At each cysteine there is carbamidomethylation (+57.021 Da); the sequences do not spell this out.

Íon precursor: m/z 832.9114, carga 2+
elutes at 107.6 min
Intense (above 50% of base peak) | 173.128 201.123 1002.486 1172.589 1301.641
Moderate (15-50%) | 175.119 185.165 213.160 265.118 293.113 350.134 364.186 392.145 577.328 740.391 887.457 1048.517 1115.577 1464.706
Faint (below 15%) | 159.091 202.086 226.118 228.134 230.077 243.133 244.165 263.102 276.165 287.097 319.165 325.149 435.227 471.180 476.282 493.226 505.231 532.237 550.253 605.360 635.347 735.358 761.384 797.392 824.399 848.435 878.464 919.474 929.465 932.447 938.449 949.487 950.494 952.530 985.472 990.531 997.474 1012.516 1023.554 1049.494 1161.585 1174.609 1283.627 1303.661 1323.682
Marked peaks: y_1 +R 175.12; y_2 +T 276.17; y_4 +SI 476.28; y_5 +T 577.33; y_6 +Y 740.39; y_7 +F 887.46; y_8 +D 1002.49; y_9 +I 1115.58; y_10 +G 1172.59; y_11 +E 1301.64; y_12 +Y 1464.71; b_2 +SL 201.12; b_3 +Y 364.19; b_4 +E 493.23; b_5 +G 550.25; y_7-H2O 2+ 435.23; y_8-NH3 985.47; y_11-H2O 1283.63; b_5-H2O 532.24; a_2 173.13; prec-NH3 2+ 824.40; DF internal 263.10; YT internal 265.12; YE internal 293.11; YEG internal 350.13
Suggested sequence: SLYEGIDFYTSITR (prob. 99%)
Calculated mass: 1663.8094 Da | Mass error: -0.7 ppm | Share of listed intensity explained: 65% | Cleavages seen: 11 of 13 | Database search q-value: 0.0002 | Measured neutral mass: 1663.808 Da | Stretches of unproven order: S1-L2, S11-I12

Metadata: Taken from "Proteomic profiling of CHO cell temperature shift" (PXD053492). Source species: Cricetulus griseus. Conditions of this sample: strain: CHO-K1 (monoclonal antibody producing); material: cells; medium: SFM-II; treatment: 37 °C (no shift). Digestion of the proteins employed trypsin. The spectra come from Orbitrap Eclipse, and fragmentation was by HCD.